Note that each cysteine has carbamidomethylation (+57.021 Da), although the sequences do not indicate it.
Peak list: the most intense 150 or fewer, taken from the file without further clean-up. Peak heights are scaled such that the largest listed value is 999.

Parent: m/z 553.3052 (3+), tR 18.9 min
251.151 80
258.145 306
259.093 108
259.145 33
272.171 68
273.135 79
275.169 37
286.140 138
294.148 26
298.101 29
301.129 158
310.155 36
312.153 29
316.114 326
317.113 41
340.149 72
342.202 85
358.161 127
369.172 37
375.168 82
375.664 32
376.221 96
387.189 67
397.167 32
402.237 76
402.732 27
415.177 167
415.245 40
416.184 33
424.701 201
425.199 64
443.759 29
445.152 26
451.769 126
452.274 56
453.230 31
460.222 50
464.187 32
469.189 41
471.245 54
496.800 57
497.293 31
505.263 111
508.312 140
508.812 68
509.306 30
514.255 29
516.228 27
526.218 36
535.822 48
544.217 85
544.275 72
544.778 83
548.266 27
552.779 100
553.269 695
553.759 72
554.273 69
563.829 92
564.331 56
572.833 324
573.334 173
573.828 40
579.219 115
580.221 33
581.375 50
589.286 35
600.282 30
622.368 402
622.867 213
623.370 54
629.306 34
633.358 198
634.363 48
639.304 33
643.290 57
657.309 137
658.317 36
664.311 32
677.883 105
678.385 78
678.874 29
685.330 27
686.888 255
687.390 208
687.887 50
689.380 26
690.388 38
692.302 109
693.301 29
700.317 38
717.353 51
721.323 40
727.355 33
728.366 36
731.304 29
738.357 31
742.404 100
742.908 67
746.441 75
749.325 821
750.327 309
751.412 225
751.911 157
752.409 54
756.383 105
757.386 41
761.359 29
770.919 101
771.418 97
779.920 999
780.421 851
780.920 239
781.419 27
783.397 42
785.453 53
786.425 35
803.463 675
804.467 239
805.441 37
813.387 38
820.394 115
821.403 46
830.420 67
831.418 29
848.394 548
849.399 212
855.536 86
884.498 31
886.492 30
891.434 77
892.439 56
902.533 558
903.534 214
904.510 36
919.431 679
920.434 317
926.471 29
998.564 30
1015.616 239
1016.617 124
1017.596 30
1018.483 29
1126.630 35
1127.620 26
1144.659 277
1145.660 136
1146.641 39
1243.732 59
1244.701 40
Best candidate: no confident match
Neutral mass: 1656.894 Da

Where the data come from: Protease for the digest: trypsin. Spectra were recorded on Orbitrap Exploris 480 using HCD fragmentation.